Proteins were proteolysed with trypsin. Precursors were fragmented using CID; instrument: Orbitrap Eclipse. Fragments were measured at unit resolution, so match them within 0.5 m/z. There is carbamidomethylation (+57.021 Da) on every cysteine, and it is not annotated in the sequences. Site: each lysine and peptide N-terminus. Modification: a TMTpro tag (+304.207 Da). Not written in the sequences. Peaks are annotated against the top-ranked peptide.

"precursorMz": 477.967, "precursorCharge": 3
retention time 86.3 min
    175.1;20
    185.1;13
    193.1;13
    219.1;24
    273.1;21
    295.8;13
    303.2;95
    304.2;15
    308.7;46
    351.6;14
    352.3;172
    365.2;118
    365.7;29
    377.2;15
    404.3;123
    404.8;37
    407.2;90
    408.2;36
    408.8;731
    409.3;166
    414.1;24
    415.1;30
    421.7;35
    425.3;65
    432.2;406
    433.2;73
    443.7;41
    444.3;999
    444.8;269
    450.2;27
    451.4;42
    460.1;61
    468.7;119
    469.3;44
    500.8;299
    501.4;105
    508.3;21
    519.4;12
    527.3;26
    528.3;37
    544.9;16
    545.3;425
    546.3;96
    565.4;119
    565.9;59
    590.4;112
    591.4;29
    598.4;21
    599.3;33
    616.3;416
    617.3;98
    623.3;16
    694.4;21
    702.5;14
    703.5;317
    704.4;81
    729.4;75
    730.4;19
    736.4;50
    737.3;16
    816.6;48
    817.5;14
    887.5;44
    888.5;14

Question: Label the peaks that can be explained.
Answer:
303.2,y2
432.2,y3
545.3,y4
273.1,y4++
616.3,y5
308.7,y5++
729.4,y6
365.2,y6++
421.7,y7++
519.4,b2
590.4,b3
703.5,b4
352.3,b4++
816.6,b5
408.8,b5++
887.5,b6
444.3,b6++
500.8,b7++
565.4,b8++
414.1,y3-H2O
527.3,y4-H2O
528.3,y4-NH3
599.3,y5-NH3
433.2,y3 isotope
546.3,y4 isotope
591.4,b3 isotope
617.3,y5 isotope
704.4,b4 isotope
730.4,y6 isotope
817.5,b5 isotope
888.5,b6 isotope

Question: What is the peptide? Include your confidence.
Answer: TLALLALEQR [0.99]

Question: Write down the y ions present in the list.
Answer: y2, y3, y4, y5, y6 and y7.